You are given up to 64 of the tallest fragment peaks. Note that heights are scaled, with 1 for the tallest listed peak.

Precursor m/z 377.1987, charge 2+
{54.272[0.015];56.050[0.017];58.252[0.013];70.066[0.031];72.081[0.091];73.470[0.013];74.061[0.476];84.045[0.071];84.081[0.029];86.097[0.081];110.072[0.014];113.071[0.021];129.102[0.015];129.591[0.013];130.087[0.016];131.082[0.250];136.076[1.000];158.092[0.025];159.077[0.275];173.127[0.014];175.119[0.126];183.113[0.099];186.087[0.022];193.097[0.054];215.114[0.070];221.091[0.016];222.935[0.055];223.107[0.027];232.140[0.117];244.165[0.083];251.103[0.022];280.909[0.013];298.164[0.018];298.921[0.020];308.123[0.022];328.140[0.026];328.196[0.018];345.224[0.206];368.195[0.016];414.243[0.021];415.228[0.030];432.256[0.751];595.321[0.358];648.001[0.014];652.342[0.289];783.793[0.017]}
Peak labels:
175.119	y1 +R
232.140	y2 +G
345.224	y3 +L
432.256	y4 +S
595.321	y5 +Y
298.164	y5^2
652.342	y6 +G
159.077	b2 +TG
158.092	y1-NH3
215.114	y2-NH3
328.196	y3-NH3
414.243	y4-H2O
415.228	y4-NH3
74.061	a1
131.082	a2
368.195	prec-H2O^2
193.097	internal GY-CO
221.091	internal GY
223.107	internal YS-CO
251.103	internal YS
308.123	internal GYS
86.097	imm L/I
136.076	imm Y
Sequence: TGYSLGR
Confidence in the match: confident, 99%
Modifications: none
Molecular formula: C32H52N10O11
Error: +1.5 ppm
Bond coverage: 6 of 6
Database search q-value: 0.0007
Protein match: Uncharacterized protein (BJF96_g5761, A0A2J8F5Z6)
Protein's organism: Verticillium dahliae

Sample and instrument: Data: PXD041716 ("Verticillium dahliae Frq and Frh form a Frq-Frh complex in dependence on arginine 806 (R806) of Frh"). Biological source: Verticillium dahliae JR2. Sample conditions: strain: JR2; material: mycelium; medium: simulated xylem medium; time: 2 days; extract: GFP pull-down eluate. Enzymatic digestion was performed using trypsin. MS used: Q Exactive HF. Charge deconvolution was applied to those fragments whose charge was readable.